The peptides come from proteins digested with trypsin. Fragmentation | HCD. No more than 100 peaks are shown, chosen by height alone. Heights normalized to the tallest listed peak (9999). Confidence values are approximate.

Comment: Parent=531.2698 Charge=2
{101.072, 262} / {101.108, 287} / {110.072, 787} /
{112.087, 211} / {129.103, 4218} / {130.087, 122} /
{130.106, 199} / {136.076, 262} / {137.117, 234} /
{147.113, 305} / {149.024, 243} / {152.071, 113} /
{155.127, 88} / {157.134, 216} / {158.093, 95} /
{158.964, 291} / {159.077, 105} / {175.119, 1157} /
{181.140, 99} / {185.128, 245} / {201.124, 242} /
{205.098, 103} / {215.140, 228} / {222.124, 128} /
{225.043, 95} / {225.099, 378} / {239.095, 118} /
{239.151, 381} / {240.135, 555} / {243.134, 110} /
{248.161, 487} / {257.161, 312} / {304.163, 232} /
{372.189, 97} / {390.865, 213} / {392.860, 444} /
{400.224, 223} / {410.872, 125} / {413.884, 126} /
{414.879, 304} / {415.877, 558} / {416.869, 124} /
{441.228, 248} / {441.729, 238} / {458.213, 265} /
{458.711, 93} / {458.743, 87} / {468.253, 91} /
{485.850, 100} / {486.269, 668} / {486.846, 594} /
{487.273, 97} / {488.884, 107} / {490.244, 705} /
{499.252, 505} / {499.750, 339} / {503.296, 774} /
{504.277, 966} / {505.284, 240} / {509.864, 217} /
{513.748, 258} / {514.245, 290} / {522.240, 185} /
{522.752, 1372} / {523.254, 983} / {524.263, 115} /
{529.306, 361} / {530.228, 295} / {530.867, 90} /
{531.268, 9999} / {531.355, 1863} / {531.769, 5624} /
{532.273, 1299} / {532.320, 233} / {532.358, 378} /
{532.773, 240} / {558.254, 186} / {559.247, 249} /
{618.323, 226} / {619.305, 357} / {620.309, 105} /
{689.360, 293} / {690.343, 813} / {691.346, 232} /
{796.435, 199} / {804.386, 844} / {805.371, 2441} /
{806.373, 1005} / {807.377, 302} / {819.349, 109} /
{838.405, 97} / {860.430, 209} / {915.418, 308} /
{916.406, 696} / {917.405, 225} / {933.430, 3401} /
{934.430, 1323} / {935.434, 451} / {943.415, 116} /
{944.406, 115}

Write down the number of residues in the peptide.
9 residues.

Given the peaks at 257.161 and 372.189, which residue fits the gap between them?
Between the peaks lies a gap of 115.028, matching aspartate (D), for which the residue mass is 115.027.

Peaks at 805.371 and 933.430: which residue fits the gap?
The distance between the peaks is 128.059, which fits the residue mass of glutamine (Q), 128.059.

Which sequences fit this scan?
1. KQDADSLQ[Deamidated]R [90%]

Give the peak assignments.
531.268 = p^2+ | 531.769 = p^2+ isotope | 933.430 = y8 | 805.371 = y7 | 522.752 = p-NH3^2+ | 934.430 = y8 isotope | 532.273 = p^2+ 2nd isotope | 175.119 = y1 | 806.373 = y7 isotope | 523.254 = p-NH3^2+ isotope | 504.277 = y4 | 690.343 = y6 | 916.406 = y8-NH3 | 486.269 = y4-H2O | 240.135 = b2-NH3 | 935.434 = y8 2nd isotope | 239.151 = b2-H2O | 619.305 = y5 | 257.161 = b2 | 915.418 = y8-H2O | 807.377 = y7 2nd isotope | 101.108 = a1 | 458.213 = y8-H2O^2+ | 101.072 = Q immonium | 201.124 = internal-SL | 505.284 = y4 isotope | 532.773 = p^2+ 3rd isotope | 691.346 = y6 isotope | 304.163 = y2 | 215.140 = internal-LQ[Deamidated]-CO | 917.405 = y8-NH3 isotope | 400.224 = y3-NH3 | 112.087 = R-NH3 immonium | 558.254 = b5 | 243.134 = internal-LQ[Deamidated] | 620.309 = y5 isotope | 372.189 = b3 | 487.273 = y4-H2O isotope | 158.093 = y1-NH3 | 458.711 = y8-H2O^2+ isotope

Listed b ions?
b2, b3 and b5.

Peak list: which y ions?
y1, y2, y4, y5, y6, y7 and y8.